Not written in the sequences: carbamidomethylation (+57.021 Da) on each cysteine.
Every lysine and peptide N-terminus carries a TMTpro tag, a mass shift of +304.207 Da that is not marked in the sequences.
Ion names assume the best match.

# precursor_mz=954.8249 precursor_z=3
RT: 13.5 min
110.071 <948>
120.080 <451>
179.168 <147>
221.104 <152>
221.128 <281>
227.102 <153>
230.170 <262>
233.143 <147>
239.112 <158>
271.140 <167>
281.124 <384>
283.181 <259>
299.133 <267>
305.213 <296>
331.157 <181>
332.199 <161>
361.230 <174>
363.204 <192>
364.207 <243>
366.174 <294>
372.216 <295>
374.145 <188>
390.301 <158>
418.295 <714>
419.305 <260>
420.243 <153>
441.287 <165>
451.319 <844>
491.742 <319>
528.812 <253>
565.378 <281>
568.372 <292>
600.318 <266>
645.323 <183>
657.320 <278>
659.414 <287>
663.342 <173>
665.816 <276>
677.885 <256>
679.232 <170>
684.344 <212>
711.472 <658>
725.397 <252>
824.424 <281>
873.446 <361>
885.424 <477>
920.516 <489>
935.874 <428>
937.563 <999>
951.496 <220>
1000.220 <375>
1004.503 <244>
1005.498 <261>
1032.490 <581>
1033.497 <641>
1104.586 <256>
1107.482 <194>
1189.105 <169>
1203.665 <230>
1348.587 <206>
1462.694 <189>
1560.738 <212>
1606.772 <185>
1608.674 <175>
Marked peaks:
110.071  Imm-H
120.080  Imm-F
281.124  internal PNS-18
299.133  internal PNS
305.213  cleaved tag
366.174  internal VEH
390.301  a1
418.295  b1
451.319  y1
528.812  y6-18^2
711.472  y3
725.397  b3
885.424  b4
937.563  y5
1004.503  a5
1005.498  a5 iso1
1032.490  b5
1033.497  b5 iso1
1203.665  y7
1560.738  b10
Peptide call: LFCCFPNSMVVEHPEFLK
Confidence: very high
Elemental formula: C119[13C]14H202N26[15N]4O33S3; Theoretical neutral mass: 2861.4564 Da; Intensity explained: 47%; Bonds covered: 9 of 17; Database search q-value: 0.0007

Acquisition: Origin (species): Homo sapiens. Sample details: run type: fraction series; material: spinal cord tissue; extract: high-pH reversed-phase peptide fraction; fraction: 23. The proteins underwent trypsin digestion. Spectra were recorded on Orbitrap Astral using HCD fragmentation.